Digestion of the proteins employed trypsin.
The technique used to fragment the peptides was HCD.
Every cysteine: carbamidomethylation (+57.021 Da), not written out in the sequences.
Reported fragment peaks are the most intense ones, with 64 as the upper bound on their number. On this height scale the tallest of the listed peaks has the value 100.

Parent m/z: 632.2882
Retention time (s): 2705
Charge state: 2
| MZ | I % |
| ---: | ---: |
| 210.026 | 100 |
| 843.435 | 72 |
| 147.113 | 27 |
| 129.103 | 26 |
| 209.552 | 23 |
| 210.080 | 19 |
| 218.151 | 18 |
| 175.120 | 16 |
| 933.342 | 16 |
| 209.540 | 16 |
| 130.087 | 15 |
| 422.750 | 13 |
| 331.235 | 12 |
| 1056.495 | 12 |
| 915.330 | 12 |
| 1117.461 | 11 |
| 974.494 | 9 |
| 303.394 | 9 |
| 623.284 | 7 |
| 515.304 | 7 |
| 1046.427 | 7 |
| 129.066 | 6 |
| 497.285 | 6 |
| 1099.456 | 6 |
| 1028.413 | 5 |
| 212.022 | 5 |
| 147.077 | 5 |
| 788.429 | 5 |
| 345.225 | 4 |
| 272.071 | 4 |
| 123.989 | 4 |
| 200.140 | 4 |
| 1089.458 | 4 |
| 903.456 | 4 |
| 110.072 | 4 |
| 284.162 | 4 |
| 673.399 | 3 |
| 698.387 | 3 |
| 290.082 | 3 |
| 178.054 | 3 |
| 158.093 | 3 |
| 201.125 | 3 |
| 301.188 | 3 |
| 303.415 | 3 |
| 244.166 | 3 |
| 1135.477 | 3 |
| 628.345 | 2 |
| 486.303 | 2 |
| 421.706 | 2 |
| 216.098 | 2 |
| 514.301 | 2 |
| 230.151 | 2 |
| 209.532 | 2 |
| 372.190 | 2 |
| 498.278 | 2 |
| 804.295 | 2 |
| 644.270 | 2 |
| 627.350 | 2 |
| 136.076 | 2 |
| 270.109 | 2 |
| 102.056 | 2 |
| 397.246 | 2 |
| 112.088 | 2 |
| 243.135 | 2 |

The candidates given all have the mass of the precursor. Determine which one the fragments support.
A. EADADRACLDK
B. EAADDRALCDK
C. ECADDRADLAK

Result: C, ECADDRADLAK. Series b and y, matched ions: 2 for A, 3 for B and 11 for C.

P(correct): 99%
Assignments: a1 102.06 | imm(R-NH3) 112.09 | y1-H2O 129.10 | y1-NH3 130.09 | y1 147.11 | y2-H2O 200.14 | y2-NH3 201.13 | y2 218.15 | b2-H2O 272.07 | b2 290.08 | y3 331.24 | p-H2O 2+ 623.28 | y6 673.40 | y7 788.43 | y8 903.46 | b8-H2O 915.33 | b8 933.34 | y9 974.49 | b9-H2O 1028.41 | b9 1046.43 | b10-H2O 1099.46 | b10 1117.46